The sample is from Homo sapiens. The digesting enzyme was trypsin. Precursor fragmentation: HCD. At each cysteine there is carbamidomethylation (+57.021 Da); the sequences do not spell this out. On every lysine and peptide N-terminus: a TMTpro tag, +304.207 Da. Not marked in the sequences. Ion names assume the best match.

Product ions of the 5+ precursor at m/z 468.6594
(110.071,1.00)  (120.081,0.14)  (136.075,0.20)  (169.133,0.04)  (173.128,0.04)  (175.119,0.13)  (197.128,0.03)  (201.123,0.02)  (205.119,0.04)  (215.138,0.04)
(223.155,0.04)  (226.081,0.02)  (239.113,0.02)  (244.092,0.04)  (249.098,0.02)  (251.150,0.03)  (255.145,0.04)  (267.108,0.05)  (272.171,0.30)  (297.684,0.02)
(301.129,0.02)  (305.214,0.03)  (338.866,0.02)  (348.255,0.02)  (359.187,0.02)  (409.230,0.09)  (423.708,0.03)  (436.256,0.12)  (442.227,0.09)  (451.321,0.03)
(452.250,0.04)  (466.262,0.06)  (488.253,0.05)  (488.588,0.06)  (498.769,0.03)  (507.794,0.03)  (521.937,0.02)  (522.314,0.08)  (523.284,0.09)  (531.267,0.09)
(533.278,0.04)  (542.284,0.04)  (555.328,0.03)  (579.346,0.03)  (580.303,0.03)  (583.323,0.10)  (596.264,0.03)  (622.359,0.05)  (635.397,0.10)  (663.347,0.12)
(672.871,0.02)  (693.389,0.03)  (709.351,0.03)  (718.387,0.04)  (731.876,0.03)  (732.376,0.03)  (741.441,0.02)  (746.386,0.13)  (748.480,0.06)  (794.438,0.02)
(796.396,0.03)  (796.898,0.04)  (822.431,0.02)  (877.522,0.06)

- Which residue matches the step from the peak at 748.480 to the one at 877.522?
  The spacing of 129.042 matches glutamate (E), whose residue mass is 129.043.

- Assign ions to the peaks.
  y1 +R (175.119) | y2 +P (272.171) | y3 +H (409.230) | y3++ (205.119) | y4 +L (522.314) | y5 +L (635.397) | y6 +I (748.480) | y7 +E (877.522) | y8++ +H (507.794) | y8+++ (338.866) | b1 +M (436.256) | b2 +F (583.323) | b3 +Y (746.386) | b4++ +H (442.227) | b5++ +I (498.769) | b6++ +S (542.284) | b8++ +LE (663.347) | b9++ +H (731.876) | b9+++ (488.253) | b10++ +E (796.396) | b10+++ (531.267) | y2-NH3 (255.145) | b6-H2O++ (533.278) | a2 (555.328) | a3 (718.387) | internal IS-CO (173.128) | internal IS (201.123) | internal HI-CO (223.155) | internal EH-CO (239.113) | internal EH-H2O (249.098) | internal HI (251.150) | internal EH (267.108) | internal YH (301.129) | H immonium (110.071) | F immonium (120.081) | Y immonium (136.075) | tag ion (305.214) | b9+++ isotope (488.588) | b9++ isotope (732.376) | b10++ isotope (796.898)

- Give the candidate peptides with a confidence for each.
  MFYHISLEHEILLHPR (confident, 99%)

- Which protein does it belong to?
  DNA-directed RNA polymerase II subunit RPB7 (POLR2G, P62487), residues 1 to 16.